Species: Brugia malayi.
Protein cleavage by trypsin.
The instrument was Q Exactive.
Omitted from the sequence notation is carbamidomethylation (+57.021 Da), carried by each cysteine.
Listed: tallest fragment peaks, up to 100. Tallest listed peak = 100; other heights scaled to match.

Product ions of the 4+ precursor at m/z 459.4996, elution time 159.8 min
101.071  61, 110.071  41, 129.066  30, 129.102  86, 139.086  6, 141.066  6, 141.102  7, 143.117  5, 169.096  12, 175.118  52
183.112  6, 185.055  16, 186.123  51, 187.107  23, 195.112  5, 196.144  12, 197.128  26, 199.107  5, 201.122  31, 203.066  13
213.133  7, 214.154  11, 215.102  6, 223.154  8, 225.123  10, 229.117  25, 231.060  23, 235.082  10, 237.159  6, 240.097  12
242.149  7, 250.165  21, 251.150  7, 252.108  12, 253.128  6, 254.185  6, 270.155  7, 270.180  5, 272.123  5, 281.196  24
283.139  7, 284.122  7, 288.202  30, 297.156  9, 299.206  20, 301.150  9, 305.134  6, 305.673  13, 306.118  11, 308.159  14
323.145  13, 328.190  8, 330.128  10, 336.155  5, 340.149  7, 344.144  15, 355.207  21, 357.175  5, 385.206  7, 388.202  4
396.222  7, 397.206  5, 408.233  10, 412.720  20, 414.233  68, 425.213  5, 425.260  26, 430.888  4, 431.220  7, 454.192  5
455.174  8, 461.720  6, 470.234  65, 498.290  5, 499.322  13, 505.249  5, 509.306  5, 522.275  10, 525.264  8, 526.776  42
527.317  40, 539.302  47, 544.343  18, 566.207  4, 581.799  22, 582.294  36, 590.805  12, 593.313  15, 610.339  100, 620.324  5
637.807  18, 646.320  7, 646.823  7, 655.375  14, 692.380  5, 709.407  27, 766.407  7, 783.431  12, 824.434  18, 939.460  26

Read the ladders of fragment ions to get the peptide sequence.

The neutral mass is 1833.969 Da for the 4+ precursor at m/z 459.4996.

Beginning at water plus a proton (19.018), read the y ions from the C-terminus:
y1 175.118: +156.100 = R
y2 288.202: +113.084 = L/I
y3 425.260: +137.058 = H
y4 539.302: +114.042 = N
y5 610.339: +71.037 = A
y6 709.407: +99.068 = V
y7 824.434: +115.027 = D
y8 939.460: +115.026 = D
Final y -> MH+: 895.52 = unidentified residues

The b ions, taken from the N-terminus, build up from a proton (1.007):
b2 186.123: +185.116 = possibly G + K
b3 299.206: +113.083 = L/I
b4 414.233: +115.027 = D
b5 527.317: +113.084 = L/I
b6 655.375: +128.058 = Q
b7 783.431: +128.056 = Q

Joining the ladders at b 783.431 and y 939.460: 113.09 = L/I

What the steps support is [185.116]LDLQQLDDVANHLR; they leave the rest open. L = Leu or Ile.

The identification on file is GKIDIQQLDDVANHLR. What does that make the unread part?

Gap 185.116 -> GK (185.116)
Its calculated mass is 1833.970 Da, and the precursor gives 1833.969.

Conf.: secure
Peaks accounted for: 175.12 y1 +R | 288.20 y2 +L | 425.26 y3 +H | 213.13 y3^2 | 539.30 y4 +N | 270.16 y4^2 | 610.34 y5 +A | 305.67 y5^2 | 709.41 y6 +V | 355.21 y6^2 | 824.43 y7 +D | 412.72 y7^2 | 939.46 y8 +D | 470.23 y8^2 | 526.78 y9^2 +L | 590.81 y10^2 +Q | 186.12 b2 +GK | 299.21 b3 +I | 414.23 b4 +D | 527.32 b5 +I | 655.38 b6 +Q | 328.19 b6^2 | 783.43 b7 +Q | 408.23 y3-NH3 | 522.28 y4-NH3 | 692.38 y6-NH3 | 461.72 y8-NH3^2 | 581.80 y10-H2O^2 | 582.29 y10-NH3^2 | 646.32 y11-NH3^2 | 169.10 b2-NH3 | 281.20 b3-H2O | 141.10 b3-H2O^2 | 396.22 b4-H2O | 397.21 b4-NH3 | 199.11 b4-NH3^2 | 509.31 b5-H2O | 766.41 b7-NH3 | 499.32 a5 | 187.11 DV-CO internal | 201.12 ID-CO internal | 203.07 DD-CO internal | 214.15 IQ-CO internal | 215.10 DV internal | 223.15 HL-CO internal | 229.12 ID internal | 231.06 DD internal | 242.15 IQ internal | 251.15 HL internal | 252.11 NH internal | 323.15 ANH internal | 330.13 DDV internal | 344.14 LDD internal | 357.18 DIQ internal | 101.07 imm. Q | 110.07 imm. H | 646.82 y11-NH3^2 iso1